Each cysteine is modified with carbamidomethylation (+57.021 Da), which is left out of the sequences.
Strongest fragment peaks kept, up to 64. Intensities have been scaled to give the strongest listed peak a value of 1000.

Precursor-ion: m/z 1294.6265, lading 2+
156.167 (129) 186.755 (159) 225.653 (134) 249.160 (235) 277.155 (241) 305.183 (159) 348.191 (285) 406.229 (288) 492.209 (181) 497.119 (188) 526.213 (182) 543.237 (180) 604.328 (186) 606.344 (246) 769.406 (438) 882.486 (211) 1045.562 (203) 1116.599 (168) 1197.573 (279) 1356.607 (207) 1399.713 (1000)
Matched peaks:
305.183,y3 +GTK
406.229,y4 +T
606.344,y6 +SL
769.406,y7 +Y
882.486,y8 +I
1045.562,y9 +Y
1116.599,y10 +A
1399.713,y13 +PGE
277.155,b2 +IY
348.191,b3 +A
249.160,a2
Ranked matches:
1. IYAADAINNQDPGEAYIYSLTGTK (confidence 90%)
Modifications: none; Elemental formula: C115H174N28O40; Calculated monoisotopic mass: 2587.2442 Da; Bonds covered: 10 of 23; From protein: Hypothetical lipoprotein (Fjoh_0092, A5FNU6); Taxon: Flavobacterium johnsoniae; Neutral mass: 2587.238 Da

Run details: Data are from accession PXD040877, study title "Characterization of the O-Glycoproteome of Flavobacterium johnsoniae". The sample was obtained from Flavobacterium johnsoniae UW101. Conditions of this sample: strain: UW101; extract: SDS-PAGE gel bands, trypsin digest. Digested with trypsin. Recorded on Orbitrap Fusion Lumos.